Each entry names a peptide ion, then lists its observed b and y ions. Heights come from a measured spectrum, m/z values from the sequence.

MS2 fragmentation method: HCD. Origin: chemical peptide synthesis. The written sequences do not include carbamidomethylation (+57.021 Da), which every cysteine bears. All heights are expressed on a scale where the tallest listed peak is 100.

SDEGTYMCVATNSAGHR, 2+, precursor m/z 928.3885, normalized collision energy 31
(175.119,20%) <y_1>
(203.066,13%) <b_2>
(312.178,5%) <y_2>
(332.109,6%) <b_3>
(369.199,18%) <y_3>
(389.130,4%) <b_4>
(440.236,8%) <y_4>
(490.178,9%) <b_5>
(527.268,16%) <y_5>
(536.751,3%) <y_10 2+>
(602.271,5%) <y_11 2+>
(641.311,21%) <y_6>
(653.241,10%) <b_6>
(683.803,4%) <y_12 2+>
(734.327,4%) <y_13 2+>
(742.359,44%) <y_7>
(762.838,3%) <y_14 2+>
(784.282,4%) <b_7>
(813.396,88%) <y_8>
(827.359,5%) <y_15 2+>
(912.465,48%) <y_9>
(944.312,4%) <b_8>
(1072.495,100%) <y_10>
(1203.536,83%) <y_11>
(1366.599,45%) <y_12>
(1467.647,6%) <y_13>
(1524.668,7%) <y_14>

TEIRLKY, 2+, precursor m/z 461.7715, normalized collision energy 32
(182.081,60%) <y_1>
(231.098,41%) <b_2>
(310.176,22%) <y_2>
(346.726,9%) <y_5 2+>
(371.235,6%) <b_6 2+>
(411.248,6%) <y_6 2+>
(423.260,8%) <y_3>
(500.283,23%) <b_4>
(579.361,22%) <y_4>
(613.367,11%) <b_5>
(692.445,100%) <y_5>
(741.462,41%) <b_6>
(821.488,33%) <y_6>

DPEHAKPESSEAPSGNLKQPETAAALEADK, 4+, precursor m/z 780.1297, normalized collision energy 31
(147.113,9%) <y_1>
(213.087,8%) <b_2>
(262.140,12%) <y_2>
(333.177,16%) <y_3>
(342.130,7%) <b_3>
(388.190,1%) <b_7 2+>
(452.712,5%) <b_8 2+>
(462.219,15%) <y_4>
(479.188,13%) <b_4>
(488.220,2%) <b_14 3+>
(496.228,5%) <b_9 2+>
(539.744,6%) <b_10 2+>
(550.226,22%) <b_5>
(558.283,18%) <y_11 2+>
(575.304,15%) <y_5>
(604.265,22%) <b_11 2+>
(613.986,18%) <y_18 3+>
(637.665,4%) <y_19 3+>
(639.784,37%) <b_12 2+>
(646.341,21%) <y_6>
(668.320,6%) <b_19 3+>
(678.321,13%) <b_6>
(686.359,7%) <y_13 2+>
(688.310,4%) <b_13 2+>
(717.378,25%) <y_7>
(731.826,3%) <b_14 2+>
(742.901,1%) <y_14 2+>
(760.337,7%) <b_15 2+>
(775.373,1%) <b_7>
(777.368,1%) <b_22 3+>
(788.415,17%) <y_8>
(814.066,2%) <y_24 3+>
(817.358,17%) <b_16 2+>
(828.434,5%) <y_16 2+>
(848.405,2%) <b_25 3+>
(871.950,14%) <y_17 2+>
(873.900,11%) <b_17 2+>
(880.443,2%) <y_26 3+>
(889.463,26%) <y_9>
(904.416,5%) <b_8>
(920.476,74%) <y_18 2+>
(926.130,3%) <y_27 3+>
(937.948,3%) <b_18 2+>
(955.995,13%) <y_19 2+>
(991.448,4%) <b_9>
(1001.977,3%) <b_19 2+>
(1018.505,8%) <y_10>
(1020.516,3%) <y_20 2+>
(1064.032,3%) <y_21 2+>
(1078.480,2%) <b_10>
(1107.548,4%) <y_22 2+>
(1115.558,100%) <y_11>
(1165.548,2%) <b_22 2+>
(1207.523,8%) <b_11>
(1220.596,3%) <y_24 2+>
(1243.616,14%) <y_12>
(1278.560,23%) <b_12>
(1371.711,5%) <y_13>
(1484.796,1%) <y_14>

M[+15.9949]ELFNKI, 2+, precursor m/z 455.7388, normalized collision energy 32
(132.102,82%) <y_1>
(260.197,100%) <y_2>
(261.158,22%) <y_4 2+>
(277.085,92%) <b_2>
(317.700,10%) <y_5 2+>
(374.240,56%) <y_3>
(390.169,89%) <b_3>
(521.308,84%) <y_4>
(634.392,48%) <y_5>
(763.435,16%) <y_6>

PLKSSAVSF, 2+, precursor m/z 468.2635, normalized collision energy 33
(166.086,100%) <y_1>
(211.144,6%) <b_2>
(253.118,58%) <y_2>
(339.239,8%) <b_3>
(342.208,1%) <b_7 2+>
(385.724,2%) <b_8 2+>
(426.271,4%) <b_4>
(513.303,2%) <b_5>
(584.340,14%) <b_6>
(683.409,19%) <b_7>
(725.383,5%) <y_7>
(838.467,3%) <y_8>